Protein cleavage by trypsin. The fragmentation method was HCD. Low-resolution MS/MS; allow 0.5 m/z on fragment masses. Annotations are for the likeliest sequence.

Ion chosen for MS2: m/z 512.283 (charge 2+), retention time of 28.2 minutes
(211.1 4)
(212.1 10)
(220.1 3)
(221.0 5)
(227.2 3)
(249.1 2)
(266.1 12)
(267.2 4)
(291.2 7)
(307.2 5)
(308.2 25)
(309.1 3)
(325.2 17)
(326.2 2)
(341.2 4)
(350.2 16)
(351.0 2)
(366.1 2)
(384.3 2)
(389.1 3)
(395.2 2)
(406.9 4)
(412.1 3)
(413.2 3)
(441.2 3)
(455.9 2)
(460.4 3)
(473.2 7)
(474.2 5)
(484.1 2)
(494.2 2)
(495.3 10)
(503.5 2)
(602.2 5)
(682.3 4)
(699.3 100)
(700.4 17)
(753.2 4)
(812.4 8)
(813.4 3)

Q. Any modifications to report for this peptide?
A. No, none to report.

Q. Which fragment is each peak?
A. 473.2 [y4+] | 602.2 [y5+ +E] | 699.3 [y6+ +P] | 350.2 [y6++] | 812.4 [y7+ +L] | 406.9 [y7++] | 212.1 [b2+ +NP] | 325.2 [b3+ +L] | 682.3 [y6-NH3+] | 307.2 [b3-H2O+] | 308.2 [b3-NH3+] | 700.4 [y6+ isotope] | 813.4 [y7+ isotope]

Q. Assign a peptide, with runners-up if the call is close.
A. NPLPENAIR
Estimated probability: 99%
Runners-up: nothing close

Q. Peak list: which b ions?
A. b2 and b3.

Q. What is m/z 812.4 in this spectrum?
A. The peak at m/z 812.4 belongs to y7+, i.e. the last 7 residues (LPENAIR), charge 1+.

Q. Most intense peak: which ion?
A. Peak at m/z 699.3, assigned y6+: the last 6 residues (PENAIR), charge 1+.

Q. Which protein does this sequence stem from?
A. Putative phosphatase YkrA (ykrA, Q45494), residues 80 to 88.